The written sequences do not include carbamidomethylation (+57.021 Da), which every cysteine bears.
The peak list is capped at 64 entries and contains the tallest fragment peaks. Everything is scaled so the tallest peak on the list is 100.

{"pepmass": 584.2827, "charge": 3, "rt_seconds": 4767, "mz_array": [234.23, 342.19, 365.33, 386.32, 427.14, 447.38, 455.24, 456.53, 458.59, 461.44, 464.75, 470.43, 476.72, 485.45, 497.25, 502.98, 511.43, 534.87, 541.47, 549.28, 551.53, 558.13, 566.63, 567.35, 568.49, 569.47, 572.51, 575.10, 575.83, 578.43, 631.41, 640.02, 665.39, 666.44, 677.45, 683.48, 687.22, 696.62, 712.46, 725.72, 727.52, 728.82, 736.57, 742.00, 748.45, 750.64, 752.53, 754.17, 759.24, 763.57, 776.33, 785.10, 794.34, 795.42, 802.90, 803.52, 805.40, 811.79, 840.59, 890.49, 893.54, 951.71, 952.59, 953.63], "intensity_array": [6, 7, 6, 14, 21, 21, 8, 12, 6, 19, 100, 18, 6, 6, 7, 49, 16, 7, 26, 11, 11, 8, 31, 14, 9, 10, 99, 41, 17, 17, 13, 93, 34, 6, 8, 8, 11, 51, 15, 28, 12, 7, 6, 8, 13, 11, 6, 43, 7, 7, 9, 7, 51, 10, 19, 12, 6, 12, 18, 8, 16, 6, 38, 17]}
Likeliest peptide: EDDIKEKVENWMSK, 0.99
Mods: none; Monoisotopic mass: 1749.8244 Da; Mass error: +1.1 ppm; Intensity explained: 51%; From protein: DEAD-box ATP-dependent RNA helicase CshA (cshA, Q99SH6); Neutral mass: 1749.826 Da
Peak assignments: 234.23: y2 | 342.19: b3-H2O | 365.33: y3 | 427.14: y10(3+) | 447.38: y7(2+) | 455.24: b4-H2O | 464.75: y11(3+) | 470.43: b8-H2O(2+) | 511.43: y8(2+) | 534.87: b9-H2O(2+) | 541.47: y13(3+) | 551.53: y4 | 575.83: y9(2+) | 578.43: p-H2O(3+) | 640.02: y10(2+) | 665.39: y5 | 666.44: y5 M+1 | 696.62: y11(2+) | 712.46: b6-H2O | 750.64: b12-H2O(2+) | 754.17: y12(2+) | 776.33: y6-H2O | 794.34: y6 | 795.42: y6 M+1 | 811.79: y13(2+) | 893.54: y7

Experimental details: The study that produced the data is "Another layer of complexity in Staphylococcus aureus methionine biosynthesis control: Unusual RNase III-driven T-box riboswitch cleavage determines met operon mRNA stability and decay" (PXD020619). Sample species: Staphylococcus aureus subsp. aureus str. Newman. Recorded for this sample: strain: Newman; material: cells; medium: chemically defined medium without methionine; treatment: methionine addition after methionine deprivation; dose: 10 mM methionine; time: 240 min after methionine addition; method: Orbitrap Elite, label-free. The digesting enzyme was trypsin. Fragmentation by CID. Fragment masses are of low resolution, good to about 0.5 m/z.